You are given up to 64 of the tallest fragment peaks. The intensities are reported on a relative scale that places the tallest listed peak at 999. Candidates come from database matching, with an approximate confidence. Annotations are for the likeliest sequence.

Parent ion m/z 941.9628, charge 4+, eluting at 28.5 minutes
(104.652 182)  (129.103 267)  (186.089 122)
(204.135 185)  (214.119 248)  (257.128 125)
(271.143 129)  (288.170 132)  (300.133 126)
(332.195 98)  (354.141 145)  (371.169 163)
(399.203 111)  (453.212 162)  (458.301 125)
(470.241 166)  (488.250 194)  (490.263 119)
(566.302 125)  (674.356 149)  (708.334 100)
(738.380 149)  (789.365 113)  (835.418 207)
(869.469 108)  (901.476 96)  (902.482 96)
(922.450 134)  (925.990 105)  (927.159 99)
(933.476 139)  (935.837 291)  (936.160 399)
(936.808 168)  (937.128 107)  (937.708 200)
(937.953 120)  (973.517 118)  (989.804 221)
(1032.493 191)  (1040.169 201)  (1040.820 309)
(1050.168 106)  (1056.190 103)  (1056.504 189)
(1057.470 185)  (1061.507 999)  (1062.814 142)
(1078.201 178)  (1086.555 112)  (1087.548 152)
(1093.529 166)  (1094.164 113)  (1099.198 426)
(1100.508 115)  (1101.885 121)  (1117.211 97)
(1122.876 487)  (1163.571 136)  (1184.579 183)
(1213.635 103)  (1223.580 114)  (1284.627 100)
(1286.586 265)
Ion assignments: 129.103 -> y1-H2O, 186.089 -> internal-GQ, 204.135 -> y2, 214.119 -> b2, 257.128 -> internal-GQA, 271.143 -> b3, 300.133 -> internal-NGQ, 332.195 -> y3, 371.169 -> internal-NGQA, 399.203 -> b4, 453.212 -> b5-NH3, 470.241 -> b5, 490.263 -> y5, 566.302 -> b6-NH3, 738.380 -> y7, 789.365 -> y14²⁺, 922.450 -> b26³⁺, 937.708 -> precursor-NH3⁴⁺, 937.953 -> b18²⁺, 989.804 -> y27³⁺, 1032.493 -> y28³⁺, 1057.470 -> y10, 1061.507 -> y29³⁺, 1099.198 -> y30³⁺, 1122.876 -> y31³⁺, 1184.579 -> y33³⁺, 1286.586 -> y12
Peptide matches:
- VNGQAISQSDFDQRVAASEALYKTQGM[+15.9949]DFTSAQGK	0.90
Modified residues: oxidation on M27
Formula: C159H250N46O58S
Matched intensity: 51%
Bond coverage: 16 of 34
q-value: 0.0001
Order not shown by the fragments: V1-N2, S9-S18, E19-L21, Y22-K23, T24-Q25, M27-D28, F29-T30, S31-A32, G34-K35

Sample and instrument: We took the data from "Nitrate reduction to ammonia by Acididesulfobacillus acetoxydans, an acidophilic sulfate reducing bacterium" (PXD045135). Organism(s): Acididesulfobacillus acetoxydans. Sample details: strain: DSM 29876; material: cells; medium: anoxic basal medium with glycerol and yeast extract; time: mid-exponential phase; treatment: sulfate as electron acceptor (20 mM sulfate). The digest was prepared with trypsin. Instrument and fragmentation method: Orbitrap Exploris 480, HCD.